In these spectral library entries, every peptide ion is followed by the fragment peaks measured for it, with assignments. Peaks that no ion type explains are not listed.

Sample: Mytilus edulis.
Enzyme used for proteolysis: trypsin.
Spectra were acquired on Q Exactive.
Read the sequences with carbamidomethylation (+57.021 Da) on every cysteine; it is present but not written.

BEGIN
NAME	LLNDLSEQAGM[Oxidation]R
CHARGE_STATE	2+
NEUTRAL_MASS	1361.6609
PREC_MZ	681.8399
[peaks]
102.055 Th, 85 Imm-E
158.092 Th, 115 y1-NH3
175.119 Th, 471 y1
199.180 Th, 999 a2
227.175 Th, 384 b2
315.177 Th, 133 y3-CH4SO
341.218 Th, 102 b3
343.161 Th, 463 int LND
379.175 Th, 123 y3
386.215 Th, 132 y4-CH4SO
439.219 Th, 89 b4-NH3
450.214 Th, 145 y4
456.246 Th, 219 b4
514.271 Th, 186 y5-CH4SO
578.269 Th, 194 y5
643.314 Th, 279 y6-CH4SO
707.308 Th, 202 y6
730.346 Th, 894 y7-CH4SO
794.345 Th, 703 y7
843.427 Th, 346 y8-CH4SO
907.421 Th, 173 y8
958.460 Th, 309 y9-CH4SO
1022.459 Th, 152 y9
1072.502 Th, 647 y10-CH4SO
1136.494 Th, 247 y10
1137.495 Th, 280 y10 M+1
END
Match probability: 99%